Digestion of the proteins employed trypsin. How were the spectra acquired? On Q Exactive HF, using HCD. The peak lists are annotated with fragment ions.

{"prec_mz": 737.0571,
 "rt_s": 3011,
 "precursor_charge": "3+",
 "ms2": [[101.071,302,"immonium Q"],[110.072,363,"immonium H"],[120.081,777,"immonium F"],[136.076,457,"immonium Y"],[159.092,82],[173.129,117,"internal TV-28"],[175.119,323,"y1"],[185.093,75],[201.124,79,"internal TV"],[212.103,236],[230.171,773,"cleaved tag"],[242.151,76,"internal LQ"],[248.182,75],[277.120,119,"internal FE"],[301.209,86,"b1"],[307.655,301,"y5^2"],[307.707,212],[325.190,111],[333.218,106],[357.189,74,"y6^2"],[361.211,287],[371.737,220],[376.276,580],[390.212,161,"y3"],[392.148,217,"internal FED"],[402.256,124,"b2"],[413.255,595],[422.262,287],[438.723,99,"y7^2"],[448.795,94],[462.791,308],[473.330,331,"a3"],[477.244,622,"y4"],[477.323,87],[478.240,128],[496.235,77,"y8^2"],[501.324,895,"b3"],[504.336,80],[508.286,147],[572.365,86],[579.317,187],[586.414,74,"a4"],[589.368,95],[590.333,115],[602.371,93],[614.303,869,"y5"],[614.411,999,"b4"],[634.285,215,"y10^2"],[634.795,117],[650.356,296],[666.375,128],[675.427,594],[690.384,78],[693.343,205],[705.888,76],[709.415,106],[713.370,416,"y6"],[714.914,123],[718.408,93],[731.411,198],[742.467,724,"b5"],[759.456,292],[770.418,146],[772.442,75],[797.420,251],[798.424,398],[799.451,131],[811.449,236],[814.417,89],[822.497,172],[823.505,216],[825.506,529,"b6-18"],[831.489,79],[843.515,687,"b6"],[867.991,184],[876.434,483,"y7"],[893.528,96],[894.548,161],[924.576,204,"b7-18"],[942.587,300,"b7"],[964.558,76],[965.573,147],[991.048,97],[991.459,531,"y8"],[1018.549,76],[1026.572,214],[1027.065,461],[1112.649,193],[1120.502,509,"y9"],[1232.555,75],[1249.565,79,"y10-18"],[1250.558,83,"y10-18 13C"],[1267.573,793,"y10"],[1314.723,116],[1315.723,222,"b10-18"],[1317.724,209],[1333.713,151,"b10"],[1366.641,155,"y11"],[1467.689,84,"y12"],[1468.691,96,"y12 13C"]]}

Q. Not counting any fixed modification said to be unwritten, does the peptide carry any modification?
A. Yes. Modification entry: a TMT 6/10/11-plex tag on the N-terminus.

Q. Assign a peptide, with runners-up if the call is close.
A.
- [+229.1629]-ATVLQTVFEDYVHSSQR, 99%
Looks chimeric with: [+229.1629]-MFAAFPTTK[+229.1629] (2+, m/z 736.43): y1 376.276, y2 477.323, b3 579.317, b4 650.356, y4 675.427, b5 797.420, y5 822.497, y6 893.528